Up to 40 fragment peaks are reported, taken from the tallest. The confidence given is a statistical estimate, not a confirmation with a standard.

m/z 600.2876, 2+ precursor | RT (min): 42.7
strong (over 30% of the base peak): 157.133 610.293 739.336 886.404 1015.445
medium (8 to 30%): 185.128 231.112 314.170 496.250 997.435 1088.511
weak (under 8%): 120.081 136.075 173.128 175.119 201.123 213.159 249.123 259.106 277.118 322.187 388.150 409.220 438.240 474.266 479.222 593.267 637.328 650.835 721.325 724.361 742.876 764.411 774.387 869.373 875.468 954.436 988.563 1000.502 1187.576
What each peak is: {"y1": 175.119, "y2": 322.187, "y3": 409.220, "y4": 496.250, "y5": 610.293, "y6": 739.336, "y7": 886.404, "y8": 1015.445, "b2": 185.128, "b3": 314.170, "y4-NH3": 479.222, "y5-NH3": 593.267, "y6-H2O": 721.325, "y7-NH3": 869.373, "y8-H2O": 997.435, "a2": 157.133, "int. EF-CO": 249.123, "int. EF-H2O": 259.106, "int. EF": 277.118, "immonium F": 120.081}
Peptide call: AIEFENSSFR (firm)
Mods: none
Formula: C53H78N14O18
Backbone bonds with an ion: 8 of 9
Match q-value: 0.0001
Organism: Staphylococcus aureus

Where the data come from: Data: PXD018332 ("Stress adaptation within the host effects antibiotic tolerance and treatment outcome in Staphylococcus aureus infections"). The biological source of the sample is Staphylococcus aureus. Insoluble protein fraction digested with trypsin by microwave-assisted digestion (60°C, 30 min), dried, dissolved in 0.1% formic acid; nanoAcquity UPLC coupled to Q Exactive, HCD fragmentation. Cleaved with trypsin. The instrument used was Q Exactive.